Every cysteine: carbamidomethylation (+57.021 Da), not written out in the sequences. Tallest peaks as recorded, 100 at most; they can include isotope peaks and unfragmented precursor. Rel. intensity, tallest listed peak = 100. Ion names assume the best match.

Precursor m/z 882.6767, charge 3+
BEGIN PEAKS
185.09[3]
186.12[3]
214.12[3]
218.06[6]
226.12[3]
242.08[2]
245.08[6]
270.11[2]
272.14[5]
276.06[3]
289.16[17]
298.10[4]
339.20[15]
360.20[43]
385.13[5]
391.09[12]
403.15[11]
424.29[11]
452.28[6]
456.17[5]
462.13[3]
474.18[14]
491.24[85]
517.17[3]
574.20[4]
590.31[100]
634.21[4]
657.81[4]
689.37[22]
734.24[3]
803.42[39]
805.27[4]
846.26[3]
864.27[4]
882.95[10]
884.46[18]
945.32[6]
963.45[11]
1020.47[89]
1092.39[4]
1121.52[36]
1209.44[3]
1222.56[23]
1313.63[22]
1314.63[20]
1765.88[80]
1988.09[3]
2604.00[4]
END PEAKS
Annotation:
289.16  y2
360.20  y3
491.24  y4
590.31  y5
689.37  y6
803.42  y7
963.45  y8
1020.47  y9
1121.52  y10
1222.56  y11
403.15  b4
474.18  b5
634.21  b6
864.27  b8
272.14  y2-NH3
270.11  b3-H2O
385.13  b4-H2O
456.17  b5-H2O
846.26  b8-H2O
945.32  b9-H2O
186.12  NV-CO internal
214.12  NV internal
218.06  GC internal
245.08  ED internal
276.06  CD internal
391.09  CDD internal
462.13  DACD internal
Possible identities:
1. SAEDACDDVEDGCTTGCNVVMANR - very strong
Mods: only the fixed ones; Error: -0.6 ppm; Share of listed intensity explained: 71%; Bond coverage: 14 of 23; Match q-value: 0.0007; Protein match: TCTP domain-containing protein (NEMVEDRAFT_v1g132059, A7SUA9); Position in protein: 14-37; Organism: Nematostella vectensis

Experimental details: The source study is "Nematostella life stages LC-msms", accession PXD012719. This sample is of Nematostella vectensis origin. The proteins were cleaved with trypsin. Data were collected on Q Exactive. Note that fragments of known charge are reported as if singly charged.